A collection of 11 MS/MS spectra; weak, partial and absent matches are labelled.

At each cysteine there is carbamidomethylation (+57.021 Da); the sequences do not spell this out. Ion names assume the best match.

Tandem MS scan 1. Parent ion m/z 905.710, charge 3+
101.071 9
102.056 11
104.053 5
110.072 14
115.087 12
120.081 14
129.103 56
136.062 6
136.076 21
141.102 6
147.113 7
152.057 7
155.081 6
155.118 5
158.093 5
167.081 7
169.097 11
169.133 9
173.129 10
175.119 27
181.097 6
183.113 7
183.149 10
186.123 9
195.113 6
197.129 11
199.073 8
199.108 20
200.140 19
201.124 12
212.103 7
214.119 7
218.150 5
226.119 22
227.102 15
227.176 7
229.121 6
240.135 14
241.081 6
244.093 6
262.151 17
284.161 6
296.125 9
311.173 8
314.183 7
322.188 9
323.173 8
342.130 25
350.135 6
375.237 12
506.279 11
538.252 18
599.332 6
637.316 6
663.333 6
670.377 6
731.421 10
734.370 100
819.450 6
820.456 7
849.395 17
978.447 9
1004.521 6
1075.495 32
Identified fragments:
102.056	Imm-E
104.053	Imm-M
158.093	y1-NH3
175.119	y1
183.113	b2-NH3
200.140	b2
262.151	y2
314.183	b3
342.130	internal PED
375.237	y3
506.279	y4
538.252	y9++
637.316	y5
734.370	y6
849.395	y7
978.447	y8
1075.495	y9
Best match: AKNVEEDNESDLS(ph)EPEDPMMLSR (65%); else AKNVEEDNES(ph)DLSEPEDPMMLSR (35%)
Too few site-determining ions to place the modification firmly.

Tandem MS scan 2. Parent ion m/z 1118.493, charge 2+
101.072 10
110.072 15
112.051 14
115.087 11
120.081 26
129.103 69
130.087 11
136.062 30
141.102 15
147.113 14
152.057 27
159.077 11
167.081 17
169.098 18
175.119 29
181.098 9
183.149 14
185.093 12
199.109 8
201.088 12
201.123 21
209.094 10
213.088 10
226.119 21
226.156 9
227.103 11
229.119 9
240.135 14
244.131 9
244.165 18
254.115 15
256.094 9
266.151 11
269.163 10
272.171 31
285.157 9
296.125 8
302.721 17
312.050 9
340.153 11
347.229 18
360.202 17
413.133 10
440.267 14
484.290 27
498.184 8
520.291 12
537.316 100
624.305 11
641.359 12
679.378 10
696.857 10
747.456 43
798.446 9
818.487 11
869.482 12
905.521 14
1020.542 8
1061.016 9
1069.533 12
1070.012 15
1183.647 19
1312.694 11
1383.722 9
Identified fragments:
110.072	Imm-H
129.103	y1-H2O
130.087	y1-NH3
147.113	y1
159.077	a2
256.094	b3-H3PO4
347.229	y3
484.290	y4
798.446	y7
869.482	y8
1183.647	y12
1312.694	y13
1383.722	y14
Best match: DAS(ph)PSEDAAEGGSLANSIHSLK (80%); else DASPS(ph)EDAAEGGSLANSIHSLK (10%)
Too few site-determining ions to place the modification firmly.

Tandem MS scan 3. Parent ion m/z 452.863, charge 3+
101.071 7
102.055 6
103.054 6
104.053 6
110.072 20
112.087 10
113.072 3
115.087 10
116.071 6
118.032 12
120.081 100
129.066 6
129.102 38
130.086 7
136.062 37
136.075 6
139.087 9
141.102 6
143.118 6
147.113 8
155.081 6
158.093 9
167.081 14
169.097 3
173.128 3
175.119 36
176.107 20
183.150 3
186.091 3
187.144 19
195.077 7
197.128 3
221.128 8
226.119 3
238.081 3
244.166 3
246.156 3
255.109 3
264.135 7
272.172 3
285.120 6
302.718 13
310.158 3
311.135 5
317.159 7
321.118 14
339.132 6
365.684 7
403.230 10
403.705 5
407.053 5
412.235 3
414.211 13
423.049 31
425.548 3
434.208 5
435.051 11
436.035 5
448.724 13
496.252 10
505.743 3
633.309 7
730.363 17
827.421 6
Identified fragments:
110.072	Imm-H
112.087	Imm-R-NH3
120.081	Imm-F
158.093	y1-NH3
175.119	y1
221.128	a2
317.159	y5++
365.684	y6++
414.211	y7++
448.724	y8-H3PO4++
496.252	y4
505.743	y9-H3PO4++
633.309	y5
730.363	y6
827.421	y7
Best match: FTNS(ph)PPHSFSR (98%)
Matched intensity: 40%
Order taken from the database: F1-S4, S8-S10

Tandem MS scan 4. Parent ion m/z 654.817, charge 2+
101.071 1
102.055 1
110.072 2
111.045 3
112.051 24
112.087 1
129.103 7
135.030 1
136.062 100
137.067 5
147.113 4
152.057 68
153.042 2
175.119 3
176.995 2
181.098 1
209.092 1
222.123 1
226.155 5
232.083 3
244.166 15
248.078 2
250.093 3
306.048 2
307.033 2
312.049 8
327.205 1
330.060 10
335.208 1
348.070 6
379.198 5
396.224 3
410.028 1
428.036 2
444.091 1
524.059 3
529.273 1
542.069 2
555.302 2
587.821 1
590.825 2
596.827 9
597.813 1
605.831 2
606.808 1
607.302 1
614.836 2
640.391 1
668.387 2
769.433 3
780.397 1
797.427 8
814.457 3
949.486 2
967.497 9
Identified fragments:
101.071	Imm-Q
102.055	Imm-E
112.087	Imm-R-NH3
129.103	y1-H2O
147.113	y1
226.155	y2-H2O
244.166	y2
327.205	y3-H3PO4
555.302	b5
605.831	parent-H3PO4++
640.391	a6
668.387	b6
769.433	a7
780.397	b7-NH3
797.427	b7
967.497	b9-H3PO4
Best match: RAQQALEST(ph)PK (70%); else RAQQALES(ph)TPK (20%)
Too few site-determining ions to place the modification firmly.

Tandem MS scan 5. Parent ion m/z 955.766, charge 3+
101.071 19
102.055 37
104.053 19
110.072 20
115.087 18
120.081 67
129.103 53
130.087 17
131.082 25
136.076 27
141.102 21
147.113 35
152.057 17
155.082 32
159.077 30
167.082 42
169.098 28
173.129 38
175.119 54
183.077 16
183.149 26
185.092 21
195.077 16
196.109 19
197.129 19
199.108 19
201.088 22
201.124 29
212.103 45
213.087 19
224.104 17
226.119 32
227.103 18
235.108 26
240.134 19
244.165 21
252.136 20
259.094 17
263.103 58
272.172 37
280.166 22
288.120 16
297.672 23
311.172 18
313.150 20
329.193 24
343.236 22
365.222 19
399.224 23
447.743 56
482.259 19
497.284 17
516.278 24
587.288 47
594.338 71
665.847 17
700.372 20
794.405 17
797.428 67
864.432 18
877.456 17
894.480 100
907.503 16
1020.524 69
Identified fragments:
102.055	Imm-E
120.081	Imm-F
175.119	y1
235.108	a2
252.136	internal PGP
263.103	b2
272.172	y2
311.172	internal PNV
329.193	y3
447.743	y9++
482.259	y10-H3PO4++
587.288	y6
665.847	y14-H3PO4++
700.372	y7
797.428	y8
877.456	y9-NH3
894.480	y9
1020.524	y11-H3PO4
Best match: FDTPGPLSENVLS(ph)PNVGS(ph)PPLGSNGPR (45%); else FDT(ph)PGPLSENVLSPNVGS(ph)PPLGSNGPR (30%); else FDTPGPLS(ph)ENVLSPNVGS(ph)PPLGSNGPR (15%)
Too few site-determining ions to place the modification firmly.

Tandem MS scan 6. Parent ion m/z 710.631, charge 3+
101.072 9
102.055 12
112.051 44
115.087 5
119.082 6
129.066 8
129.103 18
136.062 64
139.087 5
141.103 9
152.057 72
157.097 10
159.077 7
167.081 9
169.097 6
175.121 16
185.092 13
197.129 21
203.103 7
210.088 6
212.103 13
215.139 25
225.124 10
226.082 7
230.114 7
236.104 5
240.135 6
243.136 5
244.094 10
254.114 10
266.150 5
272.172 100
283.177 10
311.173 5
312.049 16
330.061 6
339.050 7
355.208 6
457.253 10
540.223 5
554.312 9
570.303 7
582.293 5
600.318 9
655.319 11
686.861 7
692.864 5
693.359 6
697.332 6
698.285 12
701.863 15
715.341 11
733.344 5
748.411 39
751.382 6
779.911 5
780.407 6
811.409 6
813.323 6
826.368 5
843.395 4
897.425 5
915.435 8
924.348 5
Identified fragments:
101.072	Imm-Q
102.055	a1
175.121	y1
215.139	a2
225.124	b2-H2O
243.136	b2
272.172	y2
355.208	y3-H3PO4
540.223	y4
600.318	y6-H3PO4
698.285	y6
715.341	y7-H3PO4
813.323	y7
843.395	y8-H3PO4
924.348	y8-NH3
Best match: EIENNCAGVTTQDGTST(ph)PR (80%); else EIENNCAGVTTQDGTS(ph)TPR (10%)
Too few site-determining ions to place the modification firmly.

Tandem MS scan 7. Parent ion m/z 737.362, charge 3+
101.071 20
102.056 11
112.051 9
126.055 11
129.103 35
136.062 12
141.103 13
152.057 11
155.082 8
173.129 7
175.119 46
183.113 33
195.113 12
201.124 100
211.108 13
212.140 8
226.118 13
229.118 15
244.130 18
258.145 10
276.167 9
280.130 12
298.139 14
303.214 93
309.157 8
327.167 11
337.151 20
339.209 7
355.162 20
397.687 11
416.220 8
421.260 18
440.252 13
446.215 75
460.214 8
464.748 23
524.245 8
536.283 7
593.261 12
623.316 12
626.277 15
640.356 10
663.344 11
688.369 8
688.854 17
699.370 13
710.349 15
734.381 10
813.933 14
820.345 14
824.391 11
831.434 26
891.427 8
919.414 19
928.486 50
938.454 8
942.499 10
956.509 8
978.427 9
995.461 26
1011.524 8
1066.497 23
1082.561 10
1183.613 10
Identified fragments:
102.056	a1
175.119	y1
195.113	internal PP
201.124	a2
211.108	b2-H2O
229.118	b2
244.130	internal DK
258.145	internal SGI
298.139	b3-H2O
303.214	y2
355.162	b4-H2O
416.220	y8++
464.748	y9++
663.344	y6
734.381	y7
813.933	y16-H3PO4++
831.434	y8
928.486	y9
942.499	y19-H3PO4++
1011.524	y10-H3PO4
1082.561	y11-H3PO4
1183.613	y12-H3PO4
Best match: EVSGISLDKTAT(ph)PPATSGDKR (98%)
Matched intensity: 46%
Order taken from the database: E1-V2, S3-T12, T16-D19

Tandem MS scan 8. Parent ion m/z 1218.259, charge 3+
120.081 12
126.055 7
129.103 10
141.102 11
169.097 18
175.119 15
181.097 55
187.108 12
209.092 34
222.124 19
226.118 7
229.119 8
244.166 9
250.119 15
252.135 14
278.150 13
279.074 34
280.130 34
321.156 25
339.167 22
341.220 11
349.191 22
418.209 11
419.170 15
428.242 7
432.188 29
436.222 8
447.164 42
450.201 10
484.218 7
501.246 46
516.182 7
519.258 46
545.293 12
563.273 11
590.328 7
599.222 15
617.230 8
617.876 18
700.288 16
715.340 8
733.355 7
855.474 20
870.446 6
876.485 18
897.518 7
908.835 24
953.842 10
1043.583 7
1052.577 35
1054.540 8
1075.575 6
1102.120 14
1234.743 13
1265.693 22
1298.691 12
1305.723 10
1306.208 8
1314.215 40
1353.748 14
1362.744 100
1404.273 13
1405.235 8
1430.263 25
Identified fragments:
129.103	y1-H2O
187.108	a2
341.220	internal LVQ
447.164	internal PT(ph)PA
617.876	y11++
1043.583	y19-H2O++
1052.577	y19++
1102.120	y20++
1234.743	y11
1265.693	y23++
1314.215	y24++
1353.748	y25-H2O++
1362.744	y25++
1404.273	y26-H3PO4++
Best match: DVPT(ph)PAST(ph)PPPTEVPETLVQSDNRPRPLVSPAK (70%); else DVPT(ph)PAS(ph)TPPPTEVPETLVQSDNRPRPLVSPAK (10%); else DVPTPAS(ph)T(ph)PPPTEVPETLVQSDNRPRPLVSPAK (10%)
Too few site-determining ions to place the modification firmly.

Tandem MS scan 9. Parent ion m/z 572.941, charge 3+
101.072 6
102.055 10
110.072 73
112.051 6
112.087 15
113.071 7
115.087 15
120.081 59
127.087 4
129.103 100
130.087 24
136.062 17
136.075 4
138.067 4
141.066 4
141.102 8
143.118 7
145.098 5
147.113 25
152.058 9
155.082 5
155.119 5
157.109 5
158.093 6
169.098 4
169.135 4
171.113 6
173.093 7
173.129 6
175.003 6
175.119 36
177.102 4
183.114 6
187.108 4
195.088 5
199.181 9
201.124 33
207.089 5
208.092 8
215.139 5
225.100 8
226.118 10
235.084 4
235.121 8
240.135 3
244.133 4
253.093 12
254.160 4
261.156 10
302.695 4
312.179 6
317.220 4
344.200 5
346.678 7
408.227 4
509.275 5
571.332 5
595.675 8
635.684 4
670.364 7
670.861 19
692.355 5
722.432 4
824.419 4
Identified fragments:
110.072	Imm-H
112.087	Imm-R-NH3
120.081	Imm-F
129.103	y1-H2O
130.087	y1-NH3
147.113	y1
173.129	a2
183.114	b2-H2O
201.124	b2
244.133	y2-NH3
261.156	y2
346.678	b6-H3PO4++
408.227	y3
509.275	y4
692.355	b6-H3PO4
Best match: ISHRDT(ph)LSFATFNK (50%); else IS(ph)HRDTLSFATFNK (20%); else ISHRDTLS(ph)FATFNK (20%)
Too few site-determining ions to place the modification firmly.

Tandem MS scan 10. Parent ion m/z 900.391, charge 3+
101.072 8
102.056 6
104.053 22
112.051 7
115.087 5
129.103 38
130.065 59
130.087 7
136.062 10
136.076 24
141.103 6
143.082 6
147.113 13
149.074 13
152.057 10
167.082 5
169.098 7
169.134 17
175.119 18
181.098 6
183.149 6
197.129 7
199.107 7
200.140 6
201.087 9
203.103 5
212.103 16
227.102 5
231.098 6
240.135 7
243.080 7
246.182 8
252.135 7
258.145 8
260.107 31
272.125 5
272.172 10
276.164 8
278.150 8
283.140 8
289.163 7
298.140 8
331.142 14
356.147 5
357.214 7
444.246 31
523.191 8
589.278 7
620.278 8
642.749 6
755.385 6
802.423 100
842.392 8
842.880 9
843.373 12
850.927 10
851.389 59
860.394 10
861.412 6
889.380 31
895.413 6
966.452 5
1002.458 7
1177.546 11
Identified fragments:
101.072	Imm-Q
102.056	Imm-E
129.103	y1-H2O
130.087	y1-NH3
147.113	y1
203.103	y3++
231.098	b2
258.145	y2-H2O
642.749	b11++
889.380	y7
1002.458	y8
Best match: TEQKEAT(ph)TEGEAAAEAIPEEEEEK (45%); else TEQKEATT(ph)EGEAAAEAIPEEEEEK (30%); else T(ph)EQKEATTEGEAAAEAIPEEEEEK (15%)
Too few site-determining ions to place the modification firmly.

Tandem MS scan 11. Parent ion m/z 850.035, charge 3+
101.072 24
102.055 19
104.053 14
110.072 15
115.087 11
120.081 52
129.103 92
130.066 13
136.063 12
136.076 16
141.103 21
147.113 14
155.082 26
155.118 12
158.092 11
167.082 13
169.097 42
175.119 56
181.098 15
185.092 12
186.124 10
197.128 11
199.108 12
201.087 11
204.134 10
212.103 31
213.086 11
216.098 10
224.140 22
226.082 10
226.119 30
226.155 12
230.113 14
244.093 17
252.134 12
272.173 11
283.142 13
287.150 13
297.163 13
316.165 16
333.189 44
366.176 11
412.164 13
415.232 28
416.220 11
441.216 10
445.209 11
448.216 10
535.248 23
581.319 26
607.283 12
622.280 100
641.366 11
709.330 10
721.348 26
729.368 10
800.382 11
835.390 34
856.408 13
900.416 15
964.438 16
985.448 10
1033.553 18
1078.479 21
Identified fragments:
101.072	a1
102.055	Imm-E
120.081	Imm-F
158.092	y1-NH3
175.119	y1
216.098	y4-NH3++
287.150	a2
316.165	y3-NH3
333.189	y3
412.164	b3-H2O
445.209	internal PAFE
448.216	y4
535.248	y5
622.280	y6
709.330	b6-NH3
721.348	y7
835.390	y8
856.408	b7-NH3
964.438	y9
985.448	b8-NH3
1078.479	y10
Best match: QWDKPAFETSS(ph)LNENVSSDASR (40%); else QWDKPAFETS(ph)SLNENVSSDASR (30%); else QWDKPAFET(ph)SSLNENVSSDASR (20%)
Too few site-determining ions to place the modification firmly.

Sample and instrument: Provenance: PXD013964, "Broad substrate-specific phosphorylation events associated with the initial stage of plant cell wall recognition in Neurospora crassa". Derived from Neurospora crassa. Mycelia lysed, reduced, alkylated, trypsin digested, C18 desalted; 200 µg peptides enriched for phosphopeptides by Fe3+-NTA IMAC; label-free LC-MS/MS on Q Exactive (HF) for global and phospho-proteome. The protein sample was treated with trypsin for digestion.